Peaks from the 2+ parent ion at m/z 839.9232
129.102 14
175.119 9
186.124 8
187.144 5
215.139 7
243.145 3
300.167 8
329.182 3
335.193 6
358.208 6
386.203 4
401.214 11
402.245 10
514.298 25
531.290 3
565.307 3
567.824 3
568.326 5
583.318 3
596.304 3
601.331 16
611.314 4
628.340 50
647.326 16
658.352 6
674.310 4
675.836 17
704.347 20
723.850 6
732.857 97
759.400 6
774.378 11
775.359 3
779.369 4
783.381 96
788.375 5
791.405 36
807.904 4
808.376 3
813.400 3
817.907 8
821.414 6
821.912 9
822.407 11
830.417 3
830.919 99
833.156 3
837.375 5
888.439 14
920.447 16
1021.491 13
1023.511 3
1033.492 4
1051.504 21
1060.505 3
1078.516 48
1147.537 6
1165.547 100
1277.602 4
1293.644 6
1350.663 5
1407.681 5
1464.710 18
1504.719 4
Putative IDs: {"ITGGGKSGTEYPENLR": "99%"}
Modifications: none; Elemental formula: C71H115N21O26; Mass error: -0.2 ppm; Intensity explained: 88%; Order not shown by the fragments: N14-L15
Marked peaks: 175.119 is y1 | 186.124 is internal GK | 187.144 is a2 | 215.139 is b2 | 243.145 is internal GGK | 300.167 is internal GGGK | 329.182 is b4 | 358.208 is a5 | 386.203 is b5 | 402.245 is y3 | 514.298 is b6 | 531.290 is y4 | 583.318 is b7-H2O | 601.331 is b7 | 611.314 is y5-NH3 | 628.340 is y5 | 647.326 is y11++ | 658.352 is b8 | 675.836 is y12++ | 704.347 is y13++ | 723.850 is y14-H2O++ | 732.857 is y14++ | 759.400 is b9 | 774.378 is y6-NH3 | 783.381 is y15++ | 791.405 is y6 | 830.919 is p-H2O++ | 888.439 is b10 | 920.447 is y7 | 1021.491 is y8 | 1023.511 is a11 | 1033.492 is b11-H2O | 1051.504 is b11 | 1060.505 is y9-H2O | 1078.516 is y9 | 1147.537 is y10-H2O | 1165.547 is y10 | 1277.602 is b13 | 1293.644 is y11 | 1350.663 is y12 | 1407.681 is y13 | 1464.710 is y14 | 1504.719 is b15

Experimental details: Sample conditions: run type: standard. The peptide ions were fragmented by HCD. The sample consists of synthetic peptides.